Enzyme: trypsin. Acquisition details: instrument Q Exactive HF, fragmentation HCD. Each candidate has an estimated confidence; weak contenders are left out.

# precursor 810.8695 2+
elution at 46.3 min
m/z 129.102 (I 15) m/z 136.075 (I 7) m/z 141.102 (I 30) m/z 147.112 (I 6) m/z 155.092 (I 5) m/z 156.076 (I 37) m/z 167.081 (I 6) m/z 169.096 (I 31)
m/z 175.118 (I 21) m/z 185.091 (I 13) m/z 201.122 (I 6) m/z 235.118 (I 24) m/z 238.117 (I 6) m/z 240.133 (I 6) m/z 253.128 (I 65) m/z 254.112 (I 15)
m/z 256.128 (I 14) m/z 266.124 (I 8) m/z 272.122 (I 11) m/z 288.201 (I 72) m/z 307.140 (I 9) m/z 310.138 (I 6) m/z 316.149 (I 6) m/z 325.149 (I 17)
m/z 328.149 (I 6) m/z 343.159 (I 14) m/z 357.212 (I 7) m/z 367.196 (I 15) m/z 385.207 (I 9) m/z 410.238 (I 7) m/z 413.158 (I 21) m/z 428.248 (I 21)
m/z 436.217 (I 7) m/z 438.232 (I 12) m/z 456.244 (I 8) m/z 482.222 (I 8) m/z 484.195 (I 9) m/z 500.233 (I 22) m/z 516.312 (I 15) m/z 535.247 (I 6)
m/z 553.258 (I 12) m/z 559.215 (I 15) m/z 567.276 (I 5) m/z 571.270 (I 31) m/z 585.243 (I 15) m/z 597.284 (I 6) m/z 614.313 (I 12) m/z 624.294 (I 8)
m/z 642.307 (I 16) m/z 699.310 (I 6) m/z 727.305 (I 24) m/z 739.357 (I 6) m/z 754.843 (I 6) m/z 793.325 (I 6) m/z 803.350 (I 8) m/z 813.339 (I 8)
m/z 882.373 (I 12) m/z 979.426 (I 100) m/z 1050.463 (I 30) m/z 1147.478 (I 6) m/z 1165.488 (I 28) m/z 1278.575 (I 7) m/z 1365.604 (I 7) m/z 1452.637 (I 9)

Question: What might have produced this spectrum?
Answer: APSSLDAPAPETAC[+57.0215]PH
How sure: 99%

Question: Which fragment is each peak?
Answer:
141.102: a2
156.076: y1
167.081: internal PS-H2O
169.096: b2
185.091: internal PS
201.122: internal SL
235.118: y2-H2O
238.117: b3-H2O
240.133: internal APA
253.128: y2
254.112: internal PSS-H2O
256.128: b3
272.122: internal PSS
310.138: internal PET-H2O
316.149: internal SLD
325.149: b4-H2O
328.149: internal PET
343.159: b4
385.207: internal PSSL
413.158: y3
428.248: a5
438.232: b5-H2O
456.244: b5
484.195: y4
500.233: internal PSSLD
553.258: b6-H2O
559.215: internal PETAC[+57.0215]
567.276: internal PAPETA
571.270: b6
585.243: y5
614.313: a7
624.294: b7-H2O
642.307: b7
739.357: b8
793.325: y7-H2O
882.373: y8
979.426: y9
1050.463: y10
1147.478: y11-H2O
1165.488: y11
1278.575: y12
1365.604: y13
1452.637: y14

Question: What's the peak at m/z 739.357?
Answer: m/z 739.357: b8, the first 8 residues (APSSLDAP), charge 1+.

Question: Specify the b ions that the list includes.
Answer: b2, b3, b4, b5, b6, b7 and b8.

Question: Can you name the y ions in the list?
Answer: y1, y2, y3, y4, y5, y8, y9, y10, y11, y12, y13 and y14.

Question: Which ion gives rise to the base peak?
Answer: m/z 979.426 is assigned as y9, that is, the last 9 residues (PAPETACPH), charge 1+.